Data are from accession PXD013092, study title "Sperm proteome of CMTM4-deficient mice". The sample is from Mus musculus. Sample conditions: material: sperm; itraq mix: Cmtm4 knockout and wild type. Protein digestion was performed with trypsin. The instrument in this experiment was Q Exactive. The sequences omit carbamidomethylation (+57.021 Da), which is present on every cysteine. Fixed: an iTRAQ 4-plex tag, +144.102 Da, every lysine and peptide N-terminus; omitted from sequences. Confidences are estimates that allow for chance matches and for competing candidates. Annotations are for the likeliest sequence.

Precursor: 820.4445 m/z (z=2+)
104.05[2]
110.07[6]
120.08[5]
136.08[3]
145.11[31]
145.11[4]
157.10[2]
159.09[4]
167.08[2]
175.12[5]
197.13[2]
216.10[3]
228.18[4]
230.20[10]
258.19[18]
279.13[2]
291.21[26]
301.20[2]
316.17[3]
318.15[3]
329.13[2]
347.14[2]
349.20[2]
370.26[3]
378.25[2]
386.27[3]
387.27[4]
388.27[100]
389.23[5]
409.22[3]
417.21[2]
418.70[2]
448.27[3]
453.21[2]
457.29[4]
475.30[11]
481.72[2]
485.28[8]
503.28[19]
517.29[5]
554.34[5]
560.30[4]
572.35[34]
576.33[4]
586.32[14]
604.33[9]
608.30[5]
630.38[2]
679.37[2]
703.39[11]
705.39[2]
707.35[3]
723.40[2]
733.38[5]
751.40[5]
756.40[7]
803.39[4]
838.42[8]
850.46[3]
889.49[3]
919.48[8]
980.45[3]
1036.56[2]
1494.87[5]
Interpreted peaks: 291.21 = y1 +K, 388.27 = y2 +P, 475.30 = y3 +S, 572.35 = y4 +P, 703.39 = y5 +M, 889.49 = y7 +SV, 1036.56 = y8 +F, 258.19 = b1 +I, 389.23 = b2 +M, 503.28 = b3 +N, 604.33 = b4 +T, 751.40 = b5 +F, 838.42 = b6 +S, 370.26 = y2-H2O, 457.29 = y3-H2O, 554.34 = y4-H2O, 586.32 = b4-H2O, 733.38 = b5-H2O, 919.48 = b7-H2O, 230.20 = a1, 576.33 = a4, 723.40 = a5, 216.10 = NT internal, 318.15 = SVM internal, 329.13 = MNT-H2O internal, 347.14 = MNT internal, 104.05 = Imm-M, 120.08 = Imm-F, 145.11 = intact tag
Putative IDs:
- IMNTFSVMPSPK (confident, 99%)
Mods: only the fixed ones
Molecular formula: C68[13C]6H122N16[15N]2O19S2
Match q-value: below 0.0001
Neutral mass: 1638.874 Da